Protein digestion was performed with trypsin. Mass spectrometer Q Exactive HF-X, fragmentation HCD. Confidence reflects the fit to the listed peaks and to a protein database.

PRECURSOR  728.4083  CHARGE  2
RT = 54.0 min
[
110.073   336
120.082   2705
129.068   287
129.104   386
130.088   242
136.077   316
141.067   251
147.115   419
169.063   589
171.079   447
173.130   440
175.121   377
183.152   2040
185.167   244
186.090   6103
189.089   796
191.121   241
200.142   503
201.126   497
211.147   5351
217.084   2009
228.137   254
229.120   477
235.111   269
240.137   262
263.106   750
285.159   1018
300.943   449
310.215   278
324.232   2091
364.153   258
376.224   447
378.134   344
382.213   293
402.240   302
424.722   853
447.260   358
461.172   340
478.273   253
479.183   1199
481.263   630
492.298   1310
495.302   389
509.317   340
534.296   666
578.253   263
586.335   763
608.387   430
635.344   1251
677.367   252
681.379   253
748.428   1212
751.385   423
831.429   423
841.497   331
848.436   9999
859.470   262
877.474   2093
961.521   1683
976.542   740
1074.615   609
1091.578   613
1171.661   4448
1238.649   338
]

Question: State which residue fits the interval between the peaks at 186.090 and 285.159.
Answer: The match is valine (V): gap 99.069, residue mass 99.068.

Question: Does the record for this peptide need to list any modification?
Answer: No.

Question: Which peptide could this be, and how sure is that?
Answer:
* ANVPIIPGSDGFIR (confidence 99%)

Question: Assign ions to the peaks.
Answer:
120.082 → imm. F
169.063 → b2-NH3
175.121 → y1
183.152 → int(PI-CO)
186.090 → b2
211.147 → int(PI)
285.159 → b3
310.215 → int(VPI)
324.232 → int(PII)
382.213 → b4
424.722 → y8^2+
478.273 → b5-NH3
481.263 → y9^2+
492.298 → y4
495.302 → b5
586.335 → y11^2+
608.387 → b6
751.385 → y7
848.436 → y8
961.521 → y9
1074.615 → y10
1171.661 → y11
Another precursor seems to contribute: TDFDVELTSAGTAK (2+), giving y1 147.115, b2 217.084, b3 364.153, y4 376.224, y5 447.260, b4 479.183, y6 534.296, b5 578.253, y7 635.344, y8 748.428, y9 877.474, y10 976.542, y11 1091.578, y12 1238.649